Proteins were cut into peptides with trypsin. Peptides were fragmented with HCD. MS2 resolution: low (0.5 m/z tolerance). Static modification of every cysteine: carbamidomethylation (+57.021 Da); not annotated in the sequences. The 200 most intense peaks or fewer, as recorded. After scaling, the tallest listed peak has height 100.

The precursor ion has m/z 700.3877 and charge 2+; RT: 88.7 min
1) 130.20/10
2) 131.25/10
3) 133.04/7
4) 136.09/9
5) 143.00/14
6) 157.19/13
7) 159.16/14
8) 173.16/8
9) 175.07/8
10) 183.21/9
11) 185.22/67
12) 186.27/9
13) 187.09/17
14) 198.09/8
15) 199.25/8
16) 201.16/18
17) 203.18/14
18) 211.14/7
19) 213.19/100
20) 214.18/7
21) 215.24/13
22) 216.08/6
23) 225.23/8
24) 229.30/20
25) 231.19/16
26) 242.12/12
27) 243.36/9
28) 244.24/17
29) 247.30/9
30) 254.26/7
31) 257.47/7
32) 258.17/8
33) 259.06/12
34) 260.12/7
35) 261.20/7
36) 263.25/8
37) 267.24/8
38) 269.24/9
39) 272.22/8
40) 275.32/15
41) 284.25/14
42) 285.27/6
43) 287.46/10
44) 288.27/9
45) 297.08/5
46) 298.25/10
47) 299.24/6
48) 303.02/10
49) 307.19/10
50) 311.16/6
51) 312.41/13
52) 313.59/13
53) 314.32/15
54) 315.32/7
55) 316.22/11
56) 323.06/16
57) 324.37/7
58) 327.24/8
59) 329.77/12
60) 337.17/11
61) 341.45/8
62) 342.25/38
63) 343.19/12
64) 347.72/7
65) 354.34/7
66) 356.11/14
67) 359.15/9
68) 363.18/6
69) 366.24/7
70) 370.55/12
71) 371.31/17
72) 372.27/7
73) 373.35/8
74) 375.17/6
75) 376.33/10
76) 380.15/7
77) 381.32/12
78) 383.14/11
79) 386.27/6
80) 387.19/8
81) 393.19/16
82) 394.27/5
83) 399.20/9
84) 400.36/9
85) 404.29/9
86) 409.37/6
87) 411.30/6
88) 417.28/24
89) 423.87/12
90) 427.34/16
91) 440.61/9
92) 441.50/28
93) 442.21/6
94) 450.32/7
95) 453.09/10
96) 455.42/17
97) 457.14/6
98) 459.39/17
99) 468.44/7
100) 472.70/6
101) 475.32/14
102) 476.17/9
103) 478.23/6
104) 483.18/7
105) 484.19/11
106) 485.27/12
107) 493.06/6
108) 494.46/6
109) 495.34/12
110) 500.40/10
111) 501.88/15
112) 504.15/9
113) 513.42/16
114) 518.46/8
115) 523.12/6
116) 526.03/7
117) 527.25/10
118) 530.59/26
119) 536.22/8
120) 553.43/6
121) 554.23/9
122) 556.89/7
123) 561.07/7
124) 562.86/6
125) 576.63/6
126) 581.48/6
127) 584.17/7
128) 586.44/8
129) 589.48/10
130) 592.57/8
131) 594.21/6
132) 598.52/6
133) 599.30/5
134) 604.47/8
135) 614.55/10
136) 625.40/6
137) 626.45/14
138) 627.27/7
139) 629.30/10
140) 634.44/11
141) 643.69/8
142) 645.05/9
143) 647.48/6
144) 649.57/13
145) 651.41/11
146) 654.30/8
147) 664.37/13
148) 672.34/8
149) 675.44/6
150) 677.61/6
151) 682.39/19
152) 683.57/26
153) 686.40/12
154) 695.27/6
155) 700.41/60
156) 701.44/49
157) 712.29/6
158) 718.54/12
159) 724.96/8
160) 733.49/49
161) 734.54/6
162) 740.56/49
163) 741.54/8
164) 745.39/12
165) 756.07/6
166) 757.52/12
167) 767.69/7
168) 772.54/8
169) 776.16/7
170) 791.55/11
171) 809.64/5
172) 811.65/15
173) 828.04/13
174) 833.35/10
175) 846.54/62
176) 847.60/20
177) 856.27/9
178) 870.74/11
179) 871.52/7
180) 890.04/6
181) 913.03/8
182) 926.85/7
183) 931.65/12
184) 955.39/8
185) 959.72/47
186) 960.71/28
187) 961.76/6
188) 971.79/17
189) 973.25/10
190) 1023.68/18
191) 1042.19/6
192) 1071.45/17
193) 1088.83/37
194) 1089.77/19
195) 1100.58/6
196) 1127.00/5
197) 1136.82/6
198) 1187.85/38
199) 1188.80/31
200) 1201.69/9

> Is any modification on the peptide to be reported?
Nope.

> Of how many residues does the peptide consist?
The peptide has 12 residues.

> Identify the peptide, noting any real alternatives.
VLVEIIEEAEQK
Confidence in the match: 0.99

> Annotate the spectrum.
y2: 275.32
y5: 604.47
y6: 733.49
y7: 846.54
y8: 959.72
y9: 1088.83
y10: 1187.85
b2: 213.19
b3: 312.41
b4: 441.50
y5-18: 586.44
b6-18: 649.57
a2: 185.22
y6 isotope: 734.54
y7 isotope: 847.60
y8 isotope: 960.71
y9 isotope: 1089.77
y10 isotope: 1188.80

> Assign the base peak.
That peak, m/z 213.19, is b2: the first 2 residues (VL), charge 1+.

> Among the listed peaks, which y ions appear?
y2, y5, y6, y7, y8, y9 and y10.

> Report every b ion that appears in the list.
b2, b3 and b4.